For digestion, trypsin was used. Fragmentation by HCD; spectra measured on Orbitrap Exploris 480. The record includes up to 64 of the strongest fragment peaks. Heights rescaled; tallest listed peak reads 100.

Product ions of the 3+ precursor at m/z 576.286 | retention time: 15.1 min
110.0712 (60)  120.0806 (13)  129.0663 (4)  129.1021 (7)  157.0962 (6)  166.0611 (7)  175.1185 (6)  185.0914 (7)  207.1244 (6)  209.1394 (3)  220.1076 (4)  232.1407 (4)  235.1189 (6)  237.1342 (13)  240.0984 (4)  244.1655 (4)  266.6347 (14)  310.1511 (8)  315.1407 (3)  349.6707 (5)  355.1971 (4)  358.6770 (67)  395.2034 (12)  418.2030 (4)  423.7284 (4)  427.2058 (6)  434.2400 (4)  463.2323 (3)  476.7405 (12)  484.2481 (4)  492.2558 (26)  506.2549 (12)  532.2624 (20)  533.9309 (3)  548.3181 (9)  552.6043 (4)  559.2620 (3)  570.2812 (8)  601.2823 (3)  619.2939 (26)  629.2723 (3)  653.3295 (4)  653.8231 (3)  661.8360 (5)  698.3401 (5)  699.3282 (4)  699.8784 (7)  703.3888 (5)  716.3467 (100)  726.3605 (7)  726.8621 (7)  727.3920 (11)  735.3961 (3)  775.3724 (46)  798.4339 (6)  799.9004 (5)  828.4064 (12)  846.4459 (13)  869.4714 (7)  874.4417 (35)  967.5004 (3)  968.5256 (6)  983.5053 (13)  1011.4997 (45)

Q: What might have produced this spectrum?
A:
- AGFEVRDVHPSHYGR (high)

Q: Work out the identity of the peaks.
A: 716.3467 -> y6 | 358.6770 -> y6 2+ | 110.0712 -> H immonium | 775.3724 -> b7 | 1011.4997 -> b9 | 874.4417 -> b8 | 619.2939 -> y5 | 532.2624 -> y4 | 266.6347 -> y4 2+ | 846.4459 -> a8 | 120.0806 -> F immonium | 237.1342 -> internal VH | 983.5053 -> a9 | 506.2549 -> b9 2+ | 395.2034 -> y3 | 828.4064 -> y14 2+ | 476.7405 -> y8 2+ | 310.1511 -> y5 2+ | 570.2812 -> p-H2O 3+ | 726.8621 -> y12 2+ iso1 | 726.3605 -> y12 2+ | 185.0914 -> internal PS | 427.2058 -> y7 2+ | 235.1189 -> internal HP | 175.1185 -> y1 | 157.0962 -> internal PS-CO | 207.1244 -> internal HP-CO | 799.9004 -> y13 2+ | 661.8360 -> y11 2+ | 698.3401 -> y6-H2O | 349.6707 -> y6-H2O 2+ | 552.6043 -> y14 3+ | 653.3295 -> y11-NH3 2+ | 129.0663 -> b2 | 418.2030 -> y7-H2O 2+ | 232.1407 -> y2 | 209.1394 -> internal VH-CO | 601.2823 -> y5-H2O